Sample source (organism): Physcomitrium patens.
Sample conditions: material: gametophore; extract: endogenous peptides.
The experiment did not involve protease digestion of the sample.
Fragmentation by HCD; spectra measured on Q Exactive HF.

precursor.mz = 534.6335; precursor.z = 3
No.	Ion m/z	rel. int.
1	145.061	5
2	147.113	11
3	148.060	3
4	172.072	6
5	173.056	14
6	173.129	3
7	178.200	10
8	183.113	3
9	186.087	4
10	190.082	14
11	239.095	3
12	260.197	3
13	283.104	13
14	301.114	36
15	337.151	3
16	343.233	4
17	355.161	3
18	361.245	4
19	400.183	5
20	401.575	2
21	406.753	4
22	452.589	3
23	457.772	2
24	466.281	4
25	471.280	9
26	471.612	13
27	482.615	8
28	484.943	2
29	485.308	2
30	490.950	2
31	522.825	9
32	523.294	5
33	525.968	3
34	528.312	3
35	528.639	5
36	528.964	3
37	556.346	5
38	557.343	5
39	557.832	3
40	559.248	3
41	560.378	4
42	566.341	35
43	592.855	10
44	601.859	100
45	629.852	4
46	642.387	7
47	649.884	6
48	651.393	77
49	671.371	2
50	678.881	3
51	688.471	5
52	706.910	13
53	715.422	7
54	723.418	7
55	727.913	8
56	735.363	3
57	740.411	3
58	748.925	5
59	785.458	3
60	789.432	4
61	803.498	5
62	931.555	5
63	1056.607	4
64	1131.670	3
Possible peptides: {"DGQVASLQDKAKTLK": 0.99}
Mods: none | Formula: C68H120N20O24 | Mass error: +0.1 ppm | Matched intensity: 68% | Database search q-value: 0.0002 | Neutral mass: 1600.879 Da
Marked peaks:
y11++ 601.859
y12++ 651.393
b3 301.114
y10++ 566.341
b2 173.056
b3-H2O 283.104
y13-NH3++ 706.910
y1 147.113
y11-H2O++ 592.855
y9++ 522.825
y13++ 715.422
y12-H2O++ 642.387
y6 688.471
a2 145.061
y7 803.498
b4 400.183
y8 931.555
GQ internal 186.087
y3-H2O 343.233
y8++ 466.281
y3 361.245
y5 560.378
y2 260.197
y10-NH3++ 557.832
y10 1131.670
y8-NH3++ 457.772